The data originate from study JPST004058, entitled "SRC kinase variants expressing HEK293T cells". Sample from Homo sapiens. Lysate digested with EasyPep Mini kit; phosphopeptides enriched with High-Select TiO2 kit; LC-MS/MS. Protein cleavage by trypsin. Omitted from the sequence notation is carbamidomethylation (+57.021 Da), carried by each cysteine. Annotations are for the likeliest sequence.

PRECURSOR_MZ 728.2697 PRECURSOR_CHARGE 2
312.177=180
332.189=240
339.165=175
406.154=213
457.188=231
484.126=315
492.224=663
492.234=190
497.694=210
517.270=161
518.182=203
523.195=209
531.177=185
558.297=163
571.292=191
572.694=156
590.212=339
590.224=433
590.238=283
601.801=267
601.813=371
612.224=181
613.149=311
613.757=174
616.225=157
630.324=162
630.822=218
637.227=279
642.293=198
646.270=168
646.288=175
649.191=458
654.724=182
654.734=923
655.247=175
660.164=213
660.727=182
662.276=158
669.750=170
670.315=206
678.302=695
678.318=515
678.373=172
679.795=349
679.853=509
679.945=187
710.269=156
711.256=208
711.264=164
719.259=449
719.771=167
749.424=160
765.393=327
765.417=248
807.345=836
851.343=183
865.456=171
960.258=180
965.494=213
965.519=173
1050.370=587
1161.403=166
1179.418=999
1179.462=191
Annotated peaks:
- y3, 332.189
- y4, 492.224
- y5, 678.302
- y6, 807.345
- y7, 1050.370
- y8, 1179.418
- y8²⁺, 590.212
- y9²⁺, 654.734
- b4, 649.191
- y8-H2O, 1161.403
- prec-H2O²⁺, 719.259
Interpretation: FEEY[Phospho]EWCGQK, confident, 99%
Intensity explained: 35% | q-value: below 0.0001 | Protein: E3 ubiquitin-protein ligase RNF220 (RNF220, Q5VTB9) | Residues: 353-362 | Organism: Homo sapiens | Observed mass: 1454.525 Da | Order not fixed by the main ion series: G8-K10